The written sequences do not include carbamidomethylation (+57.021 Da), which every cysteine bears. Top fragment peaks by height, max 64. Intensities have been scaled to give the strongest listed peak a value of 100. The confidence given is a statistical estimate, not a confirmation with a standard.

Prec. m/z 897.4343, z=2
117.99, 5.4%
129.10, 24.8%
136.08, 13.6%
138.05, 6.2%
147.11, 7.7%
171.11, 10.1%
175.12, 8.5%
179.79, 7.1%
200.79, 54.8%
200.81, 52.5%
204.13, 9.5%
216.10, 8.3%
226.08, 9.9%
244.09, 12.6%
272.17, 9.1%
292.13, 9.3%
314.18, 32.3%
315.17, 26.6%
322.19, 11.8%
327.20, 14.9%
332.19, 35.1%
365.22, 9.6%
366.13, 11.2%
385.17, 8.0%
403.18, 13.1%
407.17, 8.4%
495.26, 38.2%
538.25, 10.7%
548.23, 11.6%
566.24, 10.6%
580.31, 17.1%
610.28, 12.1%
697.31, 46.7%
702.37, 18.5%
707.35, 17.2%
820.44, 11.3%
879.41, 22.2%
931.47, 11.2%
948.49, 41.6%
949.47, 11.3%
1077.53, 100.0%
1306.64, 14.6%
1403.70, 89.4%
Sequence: SSSEPTKEQLQQEFR
Conf.: 99%
PTMs: none | Error: -2.8 ppm | Bond coverage: 7 of 14 | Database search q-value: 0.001 | Protein: Neuromodulin isoform X1 (LOC552020, A0A7M7LQS4) | Protein positions: 105-119 | Species: Apis mellifera | Precursor neutral mass: 1792.854 Da | Order not fixed by the main ion series: S1-E4, P5-K7, Q11-E13
Annotated peaks:
1077.53	y8
1403.70	y11
948.49	y7
702.37	y11^2
707.35	y5
327.20	internal PTK
244.09	b3-H2O
322.19	y2
820.44	y6
931.47	y7-NH3
175.12	y1

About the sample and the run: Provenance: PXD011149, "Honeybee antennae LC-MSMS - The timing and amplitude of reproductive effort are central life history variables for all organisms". Sample from Apis mellifera. Digestion protease: trypsin. Instrument used: Q Exactive.